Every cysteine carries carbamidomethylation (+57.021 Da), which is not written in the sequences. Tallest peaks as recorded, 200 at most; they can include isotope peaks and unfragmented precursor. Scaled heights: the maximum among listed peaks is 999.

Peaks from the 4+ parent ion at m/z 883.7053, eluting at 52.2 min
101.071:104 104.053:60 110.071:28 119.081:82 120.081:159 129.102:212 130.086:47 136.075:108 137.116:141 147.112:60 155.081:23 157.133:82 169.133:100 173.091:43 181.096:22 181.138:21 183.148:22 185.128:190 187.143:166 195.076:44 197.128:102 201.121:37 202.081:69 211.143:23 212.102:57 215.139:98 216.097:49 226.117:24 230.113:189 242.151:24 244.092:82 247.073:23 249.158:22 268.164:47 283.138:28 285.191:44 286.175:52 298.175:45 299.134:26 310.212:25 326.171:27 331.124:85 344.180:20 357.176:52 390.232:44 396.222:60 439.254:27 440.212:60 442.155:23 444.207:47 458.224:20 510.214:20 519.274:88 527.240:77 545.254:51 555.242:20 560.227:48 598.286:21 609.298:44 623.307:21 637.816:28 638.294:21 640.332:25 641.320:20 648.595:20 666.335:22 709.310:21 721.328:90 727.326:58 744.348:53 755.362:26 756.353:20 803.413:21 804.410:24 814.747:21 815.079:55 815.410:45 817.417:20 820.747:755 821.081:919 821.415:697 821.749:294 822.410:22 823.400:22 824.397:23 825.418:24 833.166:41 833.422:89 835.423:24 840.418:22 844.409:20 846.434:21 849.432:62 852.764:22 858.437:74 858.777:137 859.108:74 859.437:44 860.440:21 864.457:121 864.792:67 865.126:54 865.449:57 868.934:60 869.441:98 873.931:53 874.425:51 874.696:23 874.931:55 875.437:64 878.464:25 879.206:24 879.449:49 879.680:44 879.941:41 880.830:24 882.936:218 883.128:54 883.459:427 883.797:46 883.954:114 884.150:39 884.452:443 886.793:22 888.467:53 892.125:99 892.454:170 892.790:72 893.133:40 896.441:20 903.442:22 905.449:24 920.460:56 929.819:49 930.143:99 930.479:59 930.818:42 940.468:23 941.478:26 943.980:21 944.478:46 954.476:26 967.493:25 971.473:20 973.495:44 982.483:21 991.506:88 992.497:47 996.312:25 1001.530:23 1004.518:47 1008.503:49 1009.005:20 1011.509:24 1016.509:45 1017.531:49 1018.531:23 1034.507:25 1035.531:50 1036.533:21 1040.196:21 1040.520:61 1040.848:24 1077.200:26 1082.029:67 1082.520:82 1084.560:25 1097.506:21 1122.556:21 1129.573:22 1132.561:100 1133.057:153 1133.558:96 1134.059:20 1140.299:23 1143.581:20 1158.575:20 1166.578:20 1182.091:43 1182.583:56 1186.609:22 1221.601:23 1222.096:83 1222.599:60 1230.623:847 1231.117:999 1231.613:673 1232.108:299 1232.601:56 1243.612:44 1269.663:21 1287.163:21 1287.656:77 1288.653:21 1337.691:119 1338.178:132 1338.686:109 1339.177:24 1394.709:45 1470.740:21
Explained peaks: y1 = 147.112, y4 = 390.232, y5 = 519.274, y7 = 721.328, y8 = 849.432, y9 = 920.460, y10 = 991.506, y12^2 = 609.298, y13^2 = 637.816, y14^2 = 666.335, y19^2 = 943.980, y20^2 = 1008.503, y21^2 = 1082.029, y22^2 = 1132.561, y22^3 = 755.362, y23^2 = 1182.091, y24^2 = 1230.623, y24^3 = 820.747, y25^2 = 1287.163, y25^3 = 858.437, y26^2 = 1337.691, y26^3 = 892.125, y27^3 = 929.819, b2 = 185.128, b3 = 286.175, b7 = 744.348, b17^2 = 944.478, y1-H2O = 129.102, y1-NH3 = 130.086, y2-NH3 = 201.121, y9-NH3 = 903.442, y10-H2O = 973.495, y24-H2O^2 = 1221.601, y24-NH3^2 = 1222.096, b3-H2O = 268.164, b4-H2O = 396.222, b6-NH3 = 598.286, b7-NH3 = 727.326, b8-NH3 = 840.418, b9-H2O = 940.468, b19-NH3^2 = 1035.531, a2 = 157.133, precursor-NH3^4 = 879.206, internal GP = 155.081, internal PV-CO = 169.133, internal AT = 173.091, internal IP-CO = 183.148, internal IT-CO = 187.143, internal PV = 197.128, internal SN = 202.081, internal IP = 211.143, internal GGP = 212.102, internal IT = 215.139, internal QS = 216.097, internal TQ = 230.113, internal QL = 242.151, internal NE = 244.092, internal PVT = 298.175, internal IPV = 310.212, internal EIT-H2O = 326.171, internal SNE = 331.124, internal EIT = 344.180, internal NEI = 357.176, internal SNEI = 444.207, internal NEIT = 458.224, immonium Q = 101.071, immonium F = 120.081, y24^3 13C = 821.081, y24^3 13C2 = 821.415, y24^3 13C3 = 821.749, y25^3 13C = 858.777, y25^3 13C2 = 859.108, y25^3 13C3 = 859.437, precursor-NH3^4 13C = 879.449, y26^3 13C = 892.454, y26^3 13C2 = 892.790, y26^3 13C3 = 893.133, b9-H2O 13C = 941.478, y20^2 13C = 1009.005, y22^2 13C = 1133.057, y22^2 13C2 = 1133.558, y22^2 13C3 = 1134.059, y23^2 13C = 1182.583, y24-NH3^2 13C = 1222.599, y24^2 13C = 1231.117, y24^2 13C2 = 1231.613, y24^2 13C3 = 1232.108, y25^2 13C = 1287.656
Leading candidate: LATQSNEITIPVTFESRAQLGGPEAAKSDETAAK isolated at M+1 (90%)
PTMs: none
Formula: C151H248N42O55
Calculated monoisotopic mass: 3529.7900 Da
Explained intensity: 66%
From protein: Heat shock protein beta-1 (HSPB1, P04792)
Measured neutral mass: 3530.792 Da (M+1 peak)

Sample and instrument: Sample origin: Homo sapiens. Sample conditions: material: cell lysate; method: SILAC, Q Exactive; silac pair: MCF-10A vs MCF-7. Digestion was done with trypsin. The experiment used HCD for fragmentation.